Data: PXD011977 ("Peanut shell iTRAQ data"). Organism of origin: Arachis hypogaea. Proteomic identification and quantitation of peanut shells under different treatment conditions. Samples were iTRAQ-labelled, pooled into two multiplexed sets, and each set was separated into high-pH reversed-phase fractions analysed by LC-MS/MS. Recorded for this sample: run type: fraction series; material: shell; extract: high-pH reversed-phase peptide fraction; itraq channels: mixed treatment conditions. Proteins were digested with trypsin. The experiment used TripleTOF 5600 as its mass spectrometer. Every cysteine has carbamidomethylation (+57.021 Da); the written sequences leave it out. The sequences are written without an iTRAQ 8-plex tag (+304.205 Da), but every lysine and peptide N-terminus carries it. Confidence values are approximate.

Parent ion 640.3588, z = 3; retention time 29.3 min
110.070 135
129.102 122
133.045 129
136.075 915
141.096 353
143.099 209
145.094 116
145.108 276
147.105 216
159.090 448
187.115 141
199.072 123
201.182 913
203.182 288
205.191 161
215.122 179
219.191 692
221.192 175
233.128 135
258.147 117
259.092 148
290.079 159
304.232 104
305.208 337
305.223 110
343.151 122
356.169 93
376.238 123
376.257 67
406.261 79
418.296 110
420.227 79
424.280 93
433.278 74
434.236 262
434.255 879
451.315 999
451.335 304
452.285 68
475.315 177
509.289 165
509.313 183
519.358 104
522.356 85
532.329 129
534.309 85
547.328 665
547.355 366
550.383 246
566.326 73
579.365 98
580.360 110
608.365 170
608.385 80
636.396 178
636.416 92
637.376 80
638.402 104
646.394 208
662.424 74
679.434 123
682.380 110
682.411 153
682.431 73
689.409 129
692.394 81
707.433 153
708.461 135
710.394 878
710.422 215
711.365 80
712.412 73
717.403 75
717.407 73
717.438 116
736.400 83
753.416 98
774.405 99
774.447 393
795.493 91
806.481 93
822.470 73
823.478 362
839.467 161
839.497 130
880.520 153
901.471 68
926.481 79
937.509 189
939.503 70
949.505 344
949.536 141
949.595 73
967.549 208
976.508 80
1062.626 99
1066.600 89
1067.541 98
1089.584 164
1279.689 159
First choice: ELYLGSLCEVK (0.99)
Elemental formula: C72[13C]14H143N19[15N]2O25S | Theoretical neutral mass: 1918.0695 Da | Error: -7.8 ppm | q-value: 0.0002 | Order not fixed by the main ion series: L2-Y3
Labelled peaks: y(1) at 451.315 | y(2) at 550.383 | y(3) at 679.434 | y(4) at 839.467 | y(4)(2+) at 420.227 | b(1) at 434.255 | b(3) at 710.394 | b(4) at 823.478 | b(5) at 880.520 | b(6) at 967.549 | b(3)-18 at 692.394 | b(6)-18 at 949.536 | b(7)-18 at 1062.626 | a(1) at 406.261 | a(3) at 682.411 | a(4) at 795.493 | Y immonium at 136.075